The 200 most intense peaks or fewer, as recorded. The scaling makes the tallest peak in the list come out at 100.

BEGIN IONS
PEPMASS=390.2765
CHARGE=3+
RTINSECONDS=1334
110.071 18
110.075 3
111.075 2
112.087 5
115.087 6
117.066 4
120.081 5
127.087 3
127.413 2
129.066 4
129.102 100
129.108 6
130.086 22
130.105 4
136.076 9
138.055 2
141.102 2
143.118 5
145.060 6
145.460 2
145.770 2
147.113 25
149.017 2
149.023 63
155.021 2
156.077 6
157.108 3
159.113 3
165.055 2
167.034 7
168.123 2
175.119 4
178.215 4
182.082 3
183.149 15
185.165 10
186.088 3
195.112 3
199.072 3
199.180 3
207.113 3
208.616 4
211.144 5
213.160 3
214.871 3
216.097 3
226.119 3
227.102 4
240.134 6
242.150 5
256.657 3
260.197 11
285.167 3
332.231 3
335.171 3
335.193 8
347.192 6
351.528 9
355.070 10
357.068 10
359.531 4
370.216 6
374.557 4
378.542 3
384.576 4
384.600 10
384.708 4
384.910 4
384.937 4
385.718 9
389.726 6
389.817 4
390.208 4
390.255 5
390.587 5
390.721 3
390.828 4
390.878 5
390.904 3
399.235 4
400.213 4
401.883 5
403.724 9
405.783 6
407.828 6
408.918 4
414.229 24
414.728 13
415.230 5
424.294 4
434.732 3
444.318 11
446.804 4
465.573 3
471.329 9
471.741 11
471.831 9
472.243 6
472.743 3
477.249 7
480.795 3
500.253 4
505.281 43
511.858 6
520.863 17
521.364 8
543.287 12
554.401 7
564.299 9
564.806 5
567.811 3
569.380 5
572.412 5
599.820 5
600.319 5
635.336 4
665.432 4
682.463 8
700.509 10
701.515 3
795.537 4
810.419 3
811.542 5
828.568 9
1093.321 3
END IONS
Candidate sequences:
- KVLQKKAILK	almost certain, 99%
Molecular formula: C55H105N15O12
Protein's organism: Homo sapiens
Measured neutral mass: 1167.808 Da
Order not shown by the fragments: A7-I8
Fragment matches:
129.102  y1-H2O
130.086  y1-NH3
130.105  y1-H2O isotope
147.113  y1
211.144  b2-NH3
260.197  y2
384.600  parent-NH3^3+
384.937  parent-NH3^3+ isotope
444.318  y4
446.804  b8-NH3^2+
471.329  y8^2+
471.831  y8^2+ isotope
511.858  b9^2+
520.863  y9^2+
521.364  y9^2+ isotope
572.412  y5
700.509  y6
701.515  y6 isotope
811.542  y7-NH3
828.568  y7

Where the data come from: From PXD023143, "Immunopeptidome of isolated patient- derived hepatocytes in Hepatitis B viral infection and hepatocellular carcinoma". Species sampled: Homo sapiens. Sample details: extract: HLA-I bound peptides (immunoprecipitation). The analysis was done without digesting the sample with a protease. Spectra were recorded on Orbitrap Fusion Lumos using HCD fragmentation.